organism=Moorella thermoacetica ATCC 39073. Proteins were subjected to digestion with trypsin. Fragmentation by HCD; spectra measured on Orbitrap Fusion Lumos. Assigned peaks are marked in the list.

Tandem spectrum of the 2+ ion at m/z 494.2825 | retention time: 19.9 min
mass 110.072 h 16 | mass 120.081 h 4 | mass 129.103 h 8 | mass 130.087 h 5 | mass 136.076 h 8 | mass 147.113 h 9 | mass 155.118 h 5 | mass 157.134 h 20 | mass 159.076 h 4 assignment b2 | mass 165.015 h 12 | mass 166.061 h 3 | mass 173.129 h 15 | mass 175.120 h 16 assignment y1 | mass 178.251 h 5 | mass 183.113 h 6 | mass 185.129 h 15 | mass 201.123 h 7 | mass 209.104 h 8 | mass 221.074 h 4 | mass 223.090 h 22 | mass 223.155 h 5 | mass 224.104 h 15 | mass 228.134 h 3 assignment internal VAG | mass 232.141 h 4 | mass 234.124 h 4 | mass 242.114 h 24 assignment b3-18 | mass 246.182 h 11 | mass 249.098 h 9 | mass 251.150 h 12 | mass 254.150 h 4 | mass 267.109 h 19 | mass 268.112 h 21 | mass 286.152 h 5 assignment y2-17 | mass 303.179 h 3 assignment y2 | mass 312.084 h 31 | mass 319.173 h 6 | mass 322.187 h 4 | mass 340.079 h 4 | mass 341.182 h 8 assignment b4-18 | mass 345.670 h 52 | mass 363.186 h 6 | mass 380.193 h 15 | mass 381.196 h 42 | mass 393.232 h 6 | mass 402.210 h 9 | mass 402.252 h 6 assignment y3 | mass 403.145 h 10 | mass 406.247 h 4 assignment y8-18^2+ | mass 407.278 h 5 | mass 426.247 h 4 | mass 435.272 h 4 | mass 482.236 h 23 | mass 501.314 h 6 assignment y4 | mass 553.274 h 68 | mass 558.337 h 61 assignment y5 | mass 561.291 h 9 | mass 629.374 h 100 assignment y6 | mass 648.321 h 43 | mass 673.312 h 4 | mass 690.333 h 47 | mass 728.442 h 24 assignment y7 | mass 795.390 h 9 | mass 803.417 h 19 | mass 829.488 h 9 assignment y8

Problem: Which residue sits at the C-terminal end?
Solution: Arginine (R)

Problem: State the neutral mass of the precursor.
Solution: It is 986.550 Da, since (m/z − 1.00728) × 2 gives that value.

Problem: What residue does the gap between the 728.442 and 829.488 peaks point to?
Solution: Delta = 101.046; match: threonine (T) (residue mass 101.048).

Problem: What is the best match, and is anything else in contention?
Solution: ASTVAGVVQR
Confidence: 99%
Not ruled out: none
Likely also present: ALLHAYGSR (2+, m/z 494.27): b2 at 185.129, y3 at 319.173, b4 at 435.272, y4 at 482.236, y5 at 553.274, y6 at 690.333, y7 at 803.417